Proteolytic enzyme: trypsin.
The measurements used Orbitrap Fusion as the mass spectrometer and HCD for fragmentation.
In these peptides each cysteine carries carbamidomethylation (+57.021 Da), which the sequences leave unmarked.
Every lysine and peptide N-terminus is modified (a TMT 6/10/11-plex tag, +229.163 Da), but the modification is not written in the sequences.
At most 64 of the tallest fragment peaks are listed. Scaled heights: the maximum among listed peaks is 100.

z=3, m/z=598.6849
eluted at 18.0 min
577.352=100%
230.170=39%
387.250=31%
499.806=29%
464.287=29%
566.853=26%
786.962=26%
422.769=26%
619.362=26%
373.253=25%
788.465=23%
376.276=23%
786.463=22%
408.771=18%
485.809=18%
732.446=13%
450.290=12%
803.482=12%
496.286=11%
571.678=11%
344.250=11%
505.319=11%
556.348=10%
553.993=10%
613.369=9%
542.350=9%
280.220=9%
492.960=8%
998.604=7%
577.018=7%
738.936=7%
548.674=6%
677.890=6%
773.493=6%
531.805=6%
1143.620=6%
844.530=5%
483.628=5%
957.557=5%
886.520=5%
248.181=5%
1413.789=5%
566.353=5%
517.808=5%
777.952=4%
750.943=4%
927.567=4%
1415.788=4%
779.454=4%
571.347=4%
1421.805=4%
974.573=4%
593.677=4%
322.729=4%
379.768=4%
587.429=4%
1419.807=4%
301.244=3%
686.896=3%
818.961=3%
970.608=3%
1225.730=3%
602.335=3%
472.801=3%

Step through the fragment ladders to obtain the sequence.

With m/z 598.6849 and charge 3+, the precursor has a neutral mass of 1793.033 Da.

y series, read from the C-terminus, beginning at water plus a proton (19.018):
y1 376.276: +357.258 = K(+229.16)
y2 505.319: +129.043 = E
y3 619.362: +114.043 = N
y4 732.446: +113.084 = L/I
y5 803.482: +71.036 = A
Step from the last y ion to MH+: 990.56 = a stretch that the mass alone does not identify

b ladder as read from the N-terminus, with a proton (1.007) as the base:
b1 587.429: +586.422 = K(+229.16) with the terminal +229.16
b? 773.493: +186.064 = a gap, perhaps W, or A + D, or E + G
b? 844.530: +71.037 = A

Joining the ladders at b 844.530 and y 803.482: 147.04 = M(+15.99)

So far the sequence reads K(186.064 Da)AM[+15.9949]ALNEK, with masses in place of the unread parts. Leu and Ile weigh the same, so both are written L.

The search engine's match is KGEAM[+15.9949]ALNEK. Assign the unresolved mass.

186.064 Da is GE, whose residues add up to 186.064.
The peptide's calculated mass is 1793.033 Da.

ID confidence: 99%
Assignments: y1 376.28; y2 505.32; y3 619.36; y4 732.45; y5 803.48; b1 587.43; b2^2 322.73; b3 773.49; b3^2 387.25; b4 844.53; b4^2 422.77; b5^2 496.29; b6^2 531.81; y3-NH3 602.34; y5-NH3 786.46; y6-CH4SO 886.52; y7-CH4SO 957.56; y9-CH4SO 1143.62; b5-CH4SO 927.57; b6-CH4SO 998.60; b8-CH4SO 1225.73; precursor-CH4SO^3 577.35; tag ion 230.17